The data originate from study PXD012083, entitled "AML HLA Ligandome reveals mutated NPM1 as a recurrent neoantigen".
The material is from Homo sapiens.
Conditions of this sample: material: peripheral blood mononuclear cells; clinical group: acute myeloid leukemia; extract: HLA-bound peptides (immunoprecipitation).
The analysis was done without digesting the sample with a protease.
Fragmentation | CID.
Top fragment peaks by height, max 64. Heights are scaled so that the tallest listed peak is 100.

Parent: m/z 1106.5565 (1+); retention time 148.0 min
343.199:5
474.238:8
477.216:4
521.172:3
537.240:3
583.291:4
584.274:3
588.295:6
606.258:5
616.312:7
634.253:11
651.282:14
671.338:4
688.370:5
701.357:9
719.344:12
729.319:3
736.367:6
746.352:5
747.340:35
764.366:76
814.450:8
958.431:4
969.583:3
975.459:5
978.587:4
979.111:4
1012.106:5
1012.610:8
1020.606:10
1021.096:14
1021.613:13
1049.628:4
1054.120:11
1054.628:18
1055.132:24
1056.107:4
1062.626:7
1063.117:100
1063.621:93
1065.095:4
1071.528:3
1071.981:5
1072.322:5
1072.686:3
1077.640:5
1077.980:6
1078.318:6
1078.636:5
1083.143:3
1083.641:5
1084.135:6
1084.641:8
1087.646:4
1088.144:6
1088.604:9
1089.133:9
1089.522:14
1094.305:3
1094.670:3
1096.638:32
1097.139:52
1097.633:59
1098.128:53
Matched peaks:
- 343.199: y3
- 474.238: y4
- 814.450: y7
- 764.366: b6
- 975.459: b8
- 746.352: b6-18
- 747.340: b6-17
- 958.431: b8-17
- 736.367: a6
- 1089.522: precursor-17
Possible peptides:
#1 YEILNMPNL	99%
Modified residues: none; Calculated monoisotopic mass: 1105.5478 Da; Intensity explained: 19%; Order not shown by the fragments: Y1-E2, I3-N5, P7-N8